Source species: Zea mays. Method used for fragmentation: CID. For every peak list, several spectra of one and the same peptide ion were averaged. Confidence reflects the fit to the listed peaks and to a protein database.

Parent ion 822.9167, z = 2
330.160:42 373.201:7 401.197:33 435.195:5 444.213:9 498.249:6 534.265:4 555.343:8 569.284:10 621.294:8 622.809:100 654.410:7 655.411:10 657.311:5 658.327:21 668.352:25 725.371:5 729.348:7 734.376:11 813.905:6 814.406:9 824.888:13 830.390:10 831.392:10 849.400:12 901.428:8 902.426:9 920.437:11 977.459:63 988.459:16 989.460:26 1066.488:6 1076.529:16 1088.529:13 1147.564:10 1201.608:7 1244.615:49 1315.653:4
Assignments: 435.195: y3 +MER, 534.265: y4 +V, 621.294: y5 +S, 734.376: y6 +L, 849.400: y7 +D, 920.437: y8 +A, 977.459: y9 +G, 1076.529: y10 +V, 1147.564: y11 +A, 1244.615: y12 +P, 622.809: y12²⁺, 1315.653: y13 +A, 658.327: y13²⁺, 330.160: b3 +TDL, 401.197: b4 +A, 498.249: b5 +P, 569.284: b6 +A, 668.352: b7 +V, 725.371: b8 +G, 831.392: y7-H2O, 902.426: y8-H2O, 373.201: a4, 813.905: precursor-H2O²⁺, 814.406: precursor-H2O²⁺+i
Sequence: TDLAPAVGADLSVMER
Confidence: firm
Competing matches: none
PTMs: none
Monoisotopic mass: 1643.8189 Da
Matched intensity: 77%
Residues the ladder does not order: T1-L3, M14-R16